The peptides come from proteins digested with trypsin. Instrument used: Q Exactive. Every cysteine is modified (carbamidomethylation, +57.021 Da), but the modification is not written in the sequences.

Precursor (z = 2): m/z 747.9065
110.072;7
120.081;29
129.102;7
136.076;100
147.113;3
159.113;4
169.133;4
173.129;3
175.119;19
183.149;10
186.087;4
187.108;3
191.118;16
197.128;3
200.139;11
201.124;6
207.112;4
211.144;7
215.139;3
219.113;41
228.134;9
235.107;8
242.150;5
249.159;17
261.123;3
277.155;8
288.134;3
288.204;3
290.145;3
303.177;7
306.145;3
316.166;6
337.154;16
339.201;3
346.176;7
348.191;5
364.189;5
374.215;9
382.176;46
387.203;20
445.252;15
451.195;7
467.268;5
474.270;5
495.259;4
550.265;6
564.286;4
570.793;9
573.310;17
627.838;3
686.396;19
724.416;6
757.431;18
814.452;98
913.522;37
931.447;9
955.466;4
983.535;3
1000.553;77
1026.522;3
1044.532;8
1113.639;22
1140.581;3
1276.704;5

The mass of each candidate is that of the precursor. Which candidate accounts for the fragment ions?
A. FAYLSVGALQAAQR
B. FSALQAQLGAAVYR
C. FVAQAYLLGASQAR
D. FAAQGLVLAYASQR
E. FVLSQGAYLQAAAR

(A)
Matches (b and y ions) = 15 for A, 3 for B, 2 for C, 5 for D and 1 for E.

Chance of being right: 0.99
Labelled peaks:
y1 +R: 175.119
y2 +Q: 303.177
y3 +A: 374.215
y4 +A: 445.252
y5 +Q: 573.310
y6 +L: 686.396
y7 +A: 757.431
y8 +G: 814.452
y9 +V: 913.522
y10 +S: 1000.553
y11 +L: 1113.639
y12 +Y: 1276.704
b2 +FA: 219.113
b3 +Y: 382.176
b4 +L: 495.259
y10-NH3: 983.535
b5-H2O: 564.286
a2: 191.118
a4: 467.268
int(SV-CO): 159.113
int(LS-CO): 173.129
int(SV): 187.108
int(LS): 201.124
int(AY-CO): 207.112
int(VGA): 228.134
int(AY): 235.107
int(LQ): 242.150
int(YL-CO): 249.159
int(YL): 277.155
int(YLS-H2O): 346.176
int(AYL): 348.191
int(YLS): 364.189
imm F: 120.081
imm Y: 136.076